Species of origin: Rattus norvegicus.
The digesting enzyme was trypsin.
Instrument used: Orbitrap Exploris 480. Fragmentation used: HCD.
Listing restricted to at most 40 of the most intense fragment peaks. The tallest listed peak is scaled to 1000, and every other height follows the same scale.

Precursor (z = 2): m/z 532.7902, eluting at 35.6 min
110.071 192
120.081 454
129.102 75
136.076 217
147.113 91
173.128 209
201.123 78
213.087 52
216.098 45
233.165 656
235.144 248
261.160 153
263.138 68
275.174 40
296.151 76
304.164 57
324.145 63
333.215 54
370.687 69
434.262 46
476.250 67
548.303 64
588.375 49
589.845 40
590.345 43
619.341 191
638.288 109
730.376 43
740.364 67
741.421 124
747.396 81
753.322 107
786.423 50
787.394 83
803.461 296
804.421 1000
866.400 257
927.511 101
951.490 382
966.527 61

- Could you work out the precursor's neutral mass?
  The neutral mass is 1063.566 Da, from (m/z − 1.00728) × 2.

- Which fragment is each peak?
  y(1) +K (147.113), y(3) +SV (333.215), y(4) +T (434.262), y(5) +N (548.303), y(6) +A (619.341), y(7) +Q (747.396), y(8) +G (804.421), y(9) +F (951.490), y(9)(2+) (476.250), b(2) +IF (261.160), y(1)-H2O (129.102), y(7)-NH3 (730.376), y(8)-NH3 (787.394), a(2) (233.165), int. NT (216.098), imm F (120.081)

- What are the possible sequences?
  - IFGQANTSVK [99%]

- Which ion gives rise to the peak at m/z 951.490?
  The peak at m/z 951.490 is y(9): the last 9 residues (FGQANTSVK), charge 1+.

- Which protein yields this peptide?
  Long-chain-fatty-acid--CoA ligase 1 (Acsl1, P18163), residues 378 to 387.